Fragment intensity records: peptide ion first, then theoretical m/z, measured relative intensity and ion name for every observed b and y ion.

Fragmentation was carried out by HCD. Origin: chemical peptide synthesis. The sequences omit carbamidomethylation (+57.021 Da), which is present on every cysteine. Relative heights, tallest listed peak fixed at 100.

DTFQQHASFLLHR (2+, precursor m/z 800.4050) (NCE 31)
pk 175.1190 45 [y1],
pk 217.0819 21 [b2],
pk 312.1779 33 [y2],
pk 364.1503 9 [b3],
pk 425.2619 24 [y3],
pk 490.7749 18 [y8++],
pk 492.2089 16 [b4],
pk 538.3460 14 [y4],
pk 554.8041 3 [y9++],
pk 618.8334 6 [y10++],
pk 620.2675 9 [b5],
pk 685.4144 20 [y5],
pk 692.3677 19 [y11++],
pk 742.8915 18 [y12++],
pk 757.3264 14 [b6],
pk 772.4464 63 [y6],
pk 828.3635 14 [b7],
pk 843.4835 99 [y7],
pk 915.3955 7 [b8],
pk 980.5425 100 [y8],
pk 1062.4640 5 [b9],
pk 1108.6011 46 [y9],
pk 1175.5480 8 [b10],
pk 1236.6597 15 [y10],
pk 1288.6321 5 [b11],
pk 1383.7280 3 [y11],
pk 1425.6909 3 [b12]

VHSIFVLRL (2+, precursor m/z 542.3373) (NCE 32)
pk 132.1019 2 [y1],
pk 237.1346 55 [b2],
pk 288.2030 2 [y2],
pk 324.1666 9 [b3],
pk 401.2871 2 [y3],
pk 476.7900 4 [b8++],
pk 492.8031 36 [y8++],
pk 500.3555 4 [y4],
pk 584.3191 2 [b5],
pk 647.4239 21 [y5],
pk 760.5080 21 [y6],
pk 847.5400 100 [y7],
pk 984.5989 2 [y8]

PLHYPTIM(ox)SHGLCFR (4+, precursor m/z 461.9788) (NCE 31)
pk 174.6051 5 [b3++],
pk 175.1190 14 [y1],
pk 211.1441 8 [b2],
pk 256.1368 7 [b4++],
pk 304.6632 4 [b5++],
pk 322.1874 8 [y2],
pk 348.2030 100 [b3],
pk 355.1870 8 [b6++],
pk 379.5162 1 [y9+++],
pk 395.1949 30 [y6++],
pk 438.7109 16 [y7++],
pk 445.5497 31 [y11+++],
pk 482.2180 24 [y3],
pk 511.2664 41 [b4],
pk 512.2286 40 [y8++],
pk 545.5904 3 [y13+++],
pk 568.7706 39 [y9++],
pk 583.2851 6 [y14+++],
pk 595.3021 15 [y4],
pk 597.2922 2 [b10++],
pk 608.3191 3 [b5],
pk 619.2944 39 [y10++],
pk 625.8030 2 [b11++],
pk 652.3235 78 [y5],
pk 667.8209 42 [y11++],
pk 682.3450 2 [b12++],
pk 709.3668 8 [b6],
pk 749.3525 7 [y12++],
pk 789.3824 18 [y6],
pk 876.4145 25 [y7],
pk 1023.4499 7 [y8],
pk 1136.5339 3 [y9]

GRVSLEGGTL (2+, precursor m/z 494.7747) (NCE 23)
pk 132.1019 67 [y1],
pk 214.1299 3 [b2],
pk 233.1496 29 [y2],
pk 290.1711 4 [y3],
pk 313.1983 3 [b3],
pk 347.1925 5 [y4],
pk 350.1928 4 [b7++],
pk 378.7036 9 [b8++],
pk 400.2303 4 [b4],
pk 429.2274 43 [b9++],
pk 476.2351 6 [y5],
pk 513.3143 15 [b5],
pk 589.3192 2 [y6],
pk 642.3569 51 [b6],
pk 699.3784 24 [b7],
pk 756.3999 64 [b8],
pk 775.4196 2 [y8],
pk 857.4476 100 [b9]